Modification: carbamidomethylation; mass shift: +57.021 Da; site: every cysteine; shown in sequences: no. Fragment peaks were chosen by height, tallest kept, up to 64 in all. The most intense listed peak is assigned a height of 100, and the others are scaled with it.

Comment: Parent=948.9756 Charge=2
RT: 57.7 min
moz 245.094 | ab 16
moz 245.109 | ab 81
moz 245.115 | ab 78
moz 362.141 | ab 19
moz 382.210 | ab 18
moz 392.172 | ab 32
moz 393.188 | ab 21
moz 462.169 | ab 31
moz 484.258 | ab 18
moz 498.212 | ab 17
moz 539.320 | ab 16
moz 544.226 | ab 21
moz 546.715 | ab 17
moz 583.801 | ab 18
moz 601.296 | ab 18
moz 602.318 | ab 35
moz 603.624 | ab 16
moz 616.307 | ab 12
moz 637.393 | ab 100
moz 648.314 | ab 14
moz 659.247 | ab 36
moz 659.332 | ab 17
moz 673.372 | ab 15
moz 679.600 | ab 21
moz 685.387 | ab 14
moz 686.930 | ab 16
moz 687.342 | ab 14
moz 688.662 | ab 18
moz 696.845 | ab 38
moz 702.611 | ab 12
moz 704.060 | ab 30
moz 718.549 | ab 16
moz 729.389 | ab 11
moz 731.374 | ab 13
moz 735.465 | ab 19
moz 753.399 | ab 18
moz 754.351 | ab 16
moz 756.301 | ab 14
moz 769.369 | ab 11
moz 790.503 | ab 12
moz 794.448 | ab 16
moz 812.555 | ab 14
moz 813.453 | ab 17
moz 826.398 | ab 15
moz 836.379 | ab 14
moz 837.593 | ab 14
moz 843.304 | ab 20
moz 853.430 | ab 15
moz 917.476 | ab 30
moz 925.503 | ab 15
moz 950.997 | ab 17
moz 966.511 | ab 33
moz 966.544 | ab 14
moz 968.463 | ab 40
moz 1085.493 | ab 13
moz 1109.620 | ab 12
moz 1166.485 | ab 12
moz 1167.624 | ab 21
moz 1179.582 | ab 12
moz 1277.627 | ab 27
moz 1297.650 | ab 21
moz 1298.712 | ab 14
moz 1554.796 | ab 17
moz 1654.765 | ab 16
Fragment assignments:
| m/z | ion |
|---|---|
| 637.393 | b6+ |
| 245.115 | y2+ |
| 602.318 | y5+ |
| 966.511 | b9+ |
| 1277.627 | b12-H2O+ |
| 731.374 | y6+ |
Likeliest peptide: IVDPLVDDVAEEPLFPE - 85%
PTMs: none
Formula: C87H133N17O30
Monoisotopic mass: 1895.9404 Da
Matched intensity: 20%
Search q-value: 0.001
Organism: Caulobacter vibrioides
Neutral mass: 1895.937 Da
Specificity: one end was not made by the enzyme
Residues whose order the peaks leave open: I1-V6, D7-V9, A10-E11, P13-F15, P16-E17

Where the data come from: Species sampled: Caulobacter vibrioides NA1000. Cleaved with trypsin. Analysis was carried out on timsTOF Pro.